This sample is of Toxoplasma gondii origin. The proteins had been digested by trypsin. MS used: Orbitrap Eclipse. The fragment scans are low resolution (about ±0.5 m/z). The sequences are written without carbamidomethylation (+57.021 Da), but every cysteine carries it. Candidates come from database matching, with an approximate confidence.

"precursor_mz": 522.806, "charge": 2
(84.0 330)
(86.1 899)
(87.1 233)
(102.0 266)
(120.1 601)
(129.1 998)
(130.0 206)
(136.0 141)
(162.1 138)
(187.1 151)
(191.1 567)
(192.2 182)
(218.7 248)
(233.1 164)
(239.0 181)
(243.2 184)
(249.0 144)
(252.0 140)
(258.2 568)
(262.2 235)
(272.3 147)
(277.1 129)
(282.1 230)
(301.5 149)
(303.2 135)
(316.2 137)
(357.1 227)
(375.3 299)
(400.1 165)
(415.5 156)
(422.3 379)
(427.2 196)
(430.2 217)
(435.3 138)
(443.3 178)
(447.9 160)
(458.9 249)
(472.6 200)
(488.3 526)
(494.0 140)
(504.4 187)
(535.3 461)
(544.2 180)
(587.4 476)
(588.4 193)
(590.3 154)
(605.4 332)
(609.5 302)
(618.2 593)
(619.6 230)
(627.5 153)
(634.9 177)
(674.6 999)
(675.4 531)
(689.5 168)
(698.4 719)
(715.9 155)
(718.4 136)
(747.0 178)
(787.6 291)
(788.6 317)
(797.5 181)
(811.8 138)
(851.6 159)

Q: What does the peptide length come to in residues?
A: It has 10 residues.

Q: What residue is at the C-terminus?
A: Arginine, R.

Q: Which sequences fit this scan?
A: AGELSVLISR
Match confidence: secure

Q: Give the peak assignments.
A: 262.2 -> y2 | 375.3 -> y3 | 488.3 -> y4 | 587.4 -> y5 | 674.6 -> y6 | 787.6 -> y7 | 458.9 -> y8^2 | 129.1 -> b2 | 258.2 -> b3 | 86.1 -> imm L/I | 588.4 -> y5+i | 675.4 -> y6+i

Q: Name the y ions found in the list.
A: y2, y3, y4, y5, y6, y7 and y8.

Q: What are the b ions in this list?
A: b2 and b3.

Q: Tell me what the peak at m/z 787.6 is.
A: mz=787.6; ion=y7; description=the last 7 residues (LSVLISR), charge 1+

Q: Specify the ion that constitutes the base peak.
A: That peak, m/z 674.6, is y6: the last 6 residues (SVLISR), charge 1+.